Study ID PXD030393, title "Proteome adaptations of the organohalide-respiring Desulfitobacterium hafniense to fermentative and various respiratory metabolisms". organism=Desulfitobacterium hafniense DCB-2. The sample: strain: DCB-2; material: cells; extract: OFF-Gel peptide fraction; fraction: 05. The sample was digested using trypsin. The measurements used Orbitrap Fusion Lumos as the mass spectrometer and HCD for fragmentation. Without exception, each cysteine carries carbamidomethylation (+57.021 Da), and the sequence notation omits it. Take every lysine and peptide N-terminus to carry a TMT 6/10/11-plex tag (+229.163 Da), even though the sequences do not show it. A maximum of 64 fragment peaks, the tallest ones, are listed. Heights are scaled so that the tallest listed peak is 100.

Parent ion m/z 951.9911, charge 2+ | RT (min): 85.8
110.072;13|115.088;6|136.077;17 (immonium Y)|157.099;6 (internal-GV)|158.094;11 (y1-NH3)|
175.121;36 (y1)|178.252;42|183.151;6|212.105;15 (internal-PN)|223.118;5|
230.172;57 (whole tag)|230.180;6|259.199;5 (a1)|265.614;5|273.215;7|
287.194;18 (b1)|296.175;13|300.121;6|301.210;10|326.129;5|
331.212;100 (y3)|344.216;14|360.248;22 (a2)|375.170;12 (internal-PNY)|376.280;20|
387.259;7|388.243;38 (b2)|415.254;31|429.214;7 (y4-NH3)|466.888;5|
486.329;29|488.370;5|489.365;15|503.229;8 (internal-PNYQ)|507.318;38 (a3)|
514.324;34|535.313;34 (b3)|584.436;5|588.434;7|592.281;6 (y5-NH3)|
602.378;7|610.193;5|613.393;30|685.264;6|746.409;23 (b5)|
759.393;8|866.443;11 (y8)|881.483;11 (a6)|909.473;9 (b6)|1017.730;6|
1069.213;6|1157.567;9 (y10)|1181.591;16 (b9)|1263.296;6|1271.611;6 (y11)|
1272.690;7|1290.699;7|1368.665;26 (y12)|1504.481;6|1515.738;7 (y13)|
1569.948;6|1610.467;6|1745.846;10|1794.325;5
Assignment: GTFPNYQGSIYDGVR (99%)
Mods: only the fixed ones
Chemical formula: C83[13C]4H128N21[15N]O26
Backbone bonds with an ion: 10 of 14
Protein: Ribonucleoside-diphosphate reductase (Dhaf_0267, B8G0R6)
Location: 771-785
Measured neutral mass: 1901.968 Da